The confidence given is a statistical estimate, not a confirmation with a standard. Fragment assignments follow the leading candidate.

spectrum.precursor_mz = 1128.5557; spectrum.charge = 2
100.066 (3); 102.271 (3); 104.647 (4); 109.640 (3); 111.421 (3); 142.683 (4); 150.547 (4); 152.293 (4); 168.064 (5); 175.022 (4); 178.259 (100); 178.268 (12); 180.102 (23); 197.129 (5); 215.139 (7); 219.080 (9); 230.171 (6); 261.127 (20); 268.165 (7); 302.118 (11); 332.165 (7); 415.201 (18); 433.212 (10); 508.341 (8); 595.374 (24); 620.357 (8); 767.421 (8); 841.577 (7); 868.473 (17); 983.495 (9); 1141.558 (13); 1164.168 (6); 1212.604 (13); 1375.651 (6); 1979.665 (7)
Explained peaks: 508.34 is y2 +GK(tmtpro); 595.37 is y3 +S; 767.42 is y5 +GD; 868.47 is y6 +T; 983.50 is y7 +D; 1141.56 is y9 +SA; 1212.60 is y10 +A; 261.13 is b2 +LM(ox); 332.17 is b3 +A; 433.21 is b4 +T; 197.13 is b2-CH4SO; 268.17 is b3-CH4SO; 415.20 is b4-H2O
Top candidate: LM(ox)ATLFSTYASADTGDSGK(tmtpro) 0.99
Mods: oxidation on M2 and a TMTpro tag on K19
Elemental formula: C91[13C]7H155N21[15N]2O35S
Error: +0.7 ppm
Explained intensity: 40%
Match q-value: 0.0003
Source protein: Myosin-6 (Myh6, Q02566)
Neutral mass: 2255.097 Da
Residues whose order the peaks leave open: L1-M2, L5-Y9, S11-A12, G15-D16, G18-K19

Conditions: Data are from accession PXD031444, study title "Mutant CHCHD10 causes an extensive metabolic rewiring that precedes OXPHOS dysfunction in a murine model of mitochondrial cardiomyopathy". The sample comes from Mus musculus. Sample details: material: heart. Proteolysis was carried out with trypsin. The fragmentation method was HCD, and the measurements were made on Orbitrap Fusion Lumos.